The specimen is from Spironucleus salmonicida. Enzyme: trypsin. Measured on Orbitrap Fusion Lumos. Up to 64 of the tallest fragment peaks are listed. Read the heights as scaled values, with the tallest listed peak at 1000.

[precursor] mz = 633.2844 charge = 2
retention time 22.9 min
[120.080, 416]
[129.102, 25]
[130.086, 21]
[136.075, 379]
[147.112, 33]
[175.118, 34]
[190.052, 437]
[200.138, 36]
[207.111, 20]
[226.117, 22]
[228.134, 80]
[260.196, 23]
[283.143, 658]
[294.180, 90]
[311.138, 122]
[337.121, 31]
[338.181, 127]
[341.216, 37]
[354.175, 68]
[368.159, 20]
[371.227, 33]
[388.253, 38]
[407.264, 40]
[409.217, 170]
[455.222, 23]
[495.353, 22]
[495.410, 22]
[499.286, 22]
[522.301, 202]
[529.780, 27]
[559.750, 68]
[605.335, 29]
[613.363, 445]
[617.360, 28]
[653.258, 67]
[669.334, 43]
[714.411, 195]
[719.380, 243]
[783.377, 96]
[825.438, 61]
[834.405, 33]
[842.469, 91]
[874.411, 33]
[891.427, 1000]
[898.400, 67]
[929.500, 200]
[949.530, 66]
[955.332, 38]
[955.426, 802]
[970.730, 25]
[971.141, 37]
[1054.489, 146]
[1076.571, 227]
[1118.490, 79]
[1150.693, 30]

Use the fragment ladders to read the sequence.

The 2+ precursor at m/z 633.2844 corresponds to a neutral mass of 1264.554 Da.

y fragments, read from the C-terminus, starting with one water and one proton (19.018):
y1 175.118: +156.100 = R
y2 338.181: +163.063 = Y
y3 409.217: +71.036 = A
y4 522.301: +113.084 = L/I
y5 669.334: +147.033 = M(+15.99)
y6 783.377: +114.043 = N
y7 898.400: +115.023 = D
y8 955.426: +57.026 = G
y9 1118.490: +163.064 = Y
Step from the final y ion to the whole peptide (MH+): 147.07 = F

Here is the b series, read from the N-terminus and starting from a proton (1.007):
b2 311.138: +310.131 = perhaps F + Y (order unknown)
b3 368.159: +57.021 = G

The peptide in the match is FYGDNM(ox)LAYR, at 1264.555 Da by calculation. These steps cannot tell L from I.

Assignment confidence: secure, 99%
Ions assigned: 175.118 y(1) | 338.181 y(2) | 409.217 y(3) | 522.301 y(4) | 669.334 y(5) | 783.377 y(6) | 898.400 y(7) | 955.426 y(8) | 1118.490 y(9) | 559.750 y(9)²⁺ | 311.138 b(2) | 368.159 b(3) | 605.335 y(5)-CH4SO | 719.380 y(6)-CH4SO | 834.405 y(7)-CH4SO | 891.427 y(8)-CH4SO | 1054.489 y(9)-CH4SO | 283.143 a(2) | 120.080 immonium F | 136.075 immonium Y